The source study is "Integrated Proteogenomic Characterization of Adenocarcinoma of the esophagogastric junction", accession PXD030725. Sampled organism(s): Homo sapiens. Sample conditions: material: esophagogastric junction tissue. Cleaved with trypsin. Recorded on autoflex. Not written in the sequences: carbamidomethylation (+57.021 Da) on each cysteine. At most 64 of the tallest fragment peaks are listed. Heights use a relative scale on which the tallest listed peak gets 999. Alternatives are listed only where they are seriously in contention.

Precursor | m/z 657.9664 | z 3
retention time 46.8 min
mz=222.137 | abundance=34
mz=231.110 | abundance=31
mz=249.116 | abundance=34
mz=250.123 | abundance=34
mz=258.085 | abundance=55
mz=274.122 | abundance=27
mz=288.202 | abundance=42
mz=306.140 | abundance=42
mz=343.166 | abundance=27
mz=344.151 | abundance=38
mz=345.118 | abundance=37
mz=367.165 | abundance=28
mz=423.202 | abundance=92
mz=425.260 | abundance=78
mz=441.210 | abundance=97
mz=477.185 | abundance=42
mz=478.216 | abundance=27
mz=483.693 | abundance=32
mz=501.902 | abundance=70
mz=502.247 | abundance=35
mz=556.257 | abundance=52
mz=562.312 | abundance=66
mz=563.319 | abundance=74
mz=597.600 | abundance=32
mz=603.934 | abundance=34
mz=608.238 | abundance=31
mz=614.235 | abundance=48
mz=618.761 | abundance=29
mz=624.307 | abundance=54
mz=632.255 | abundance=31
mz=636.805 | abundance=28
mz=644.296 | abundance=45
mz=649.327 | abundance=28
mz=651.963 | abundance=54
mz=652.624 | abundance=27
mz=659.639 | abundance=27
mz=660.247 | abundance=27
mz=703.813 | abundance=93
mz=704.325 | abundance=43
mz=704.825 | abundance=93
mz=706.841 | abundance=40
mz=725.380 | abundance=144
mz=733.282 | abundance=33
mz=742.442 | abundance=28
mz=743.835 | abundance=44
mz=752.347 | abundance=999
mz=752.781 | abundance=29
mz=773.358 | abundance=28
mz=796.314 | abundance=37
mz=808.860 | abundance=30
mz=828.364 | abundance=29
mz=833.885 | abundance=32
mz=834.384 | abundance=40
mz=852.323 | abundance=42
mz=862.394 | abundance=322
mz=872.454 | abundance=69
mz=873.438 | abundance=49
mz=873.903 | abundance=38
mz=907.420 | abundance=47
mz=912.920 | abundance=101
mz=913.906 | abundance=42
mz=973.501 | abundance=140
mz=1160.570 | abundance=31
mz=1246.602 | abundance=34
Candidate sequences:
1. FTGYPCSWTFYHHLR - 99%
Modified residues: only the fixed ones
Elemental formula: C94H122N24O22S
Monoisotopic mass: 1970.8886 Da
Precursor mass error: -5.7 ppm
Share of listed intensity explained: 56%
Protein's organism: Homo sapiens
Stretches of unproven order: S7-W8, L14-R15
Matched peaks: 231.110 = b2-H2O | 288.202 = y2 | 306.140 = b3 | 425.260 = y3 | 556.257 = y12+++ | 562.312 = y4 | 651.963 = precursor-H2O+++ | 703.813 = y10++ | 725.380 = y5 | 743.835 = y11-NH3++ | 752.347 = y11++ | 833.885 = y12++ | 834.384 = y12++ M+1 | 862.394 = y13++ | 872.454 = y6 | 912.920 = y14++ | 973.501 = y7 | 1246.602 = y9